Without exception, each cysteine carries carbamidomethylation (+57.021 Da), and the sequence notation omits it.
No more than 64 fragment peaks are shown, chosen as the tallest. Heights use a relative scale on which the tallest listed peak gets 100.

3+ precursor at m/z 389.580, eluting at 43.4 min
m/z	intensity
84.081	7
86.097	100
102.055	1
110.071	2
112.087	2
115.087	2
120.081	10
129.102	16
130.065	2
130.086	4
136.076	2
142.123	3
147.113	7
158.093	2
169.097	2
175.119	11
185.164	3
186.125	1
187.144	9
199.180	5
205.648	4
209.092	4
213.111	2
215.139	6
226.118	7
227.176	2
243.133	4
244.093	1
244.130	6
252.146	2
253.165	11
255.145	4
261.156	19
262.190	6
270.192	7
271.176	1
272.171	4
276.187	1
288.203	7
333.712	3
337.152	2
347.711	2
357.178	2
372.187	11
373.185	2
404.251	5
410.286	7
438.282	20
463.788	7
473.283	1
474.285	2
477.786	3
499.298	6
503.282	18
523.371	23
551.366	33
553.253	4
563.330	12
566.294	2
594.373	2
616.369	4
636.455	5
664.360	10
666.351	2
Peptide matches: {"LRPALILENK": "almost certain"}
Molecular formula: C53H95N15O14
Share of listed intensity explained: 70%
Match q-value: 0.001
Organism: Dreissena polymorpha
Neutral mass: 1165.718 Da
Interpreted peaks:
ion	m/z
imm(K-NH3)	84.081
imm(L/I)	86.097
imm(E)	102.055
imm(R-NH3)	112.087
y1-H2O	129.102
y1-NH3	130.086
y1	147.113
int PA	169.097
b3-H2O++	175.119
int LI-CO	199.180
int LE-CO	215.139
int LI	227.176
int LE	243.133
int EN	244.093
y2-NH3	244.130
y4++	252.146
b2-NH3	253.165
y2	261.156
b2	270.192
b5++	276.187
int LEN	357.178
y3-H2O	372.187
a4	410.286
b4	438.282
y4	503.282
a5	523.371
b5	551.366
y5	616.369

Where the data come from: Derived from Dreissena polymorpha. The protease here was trypsin. The measurements were made on Q Exactive.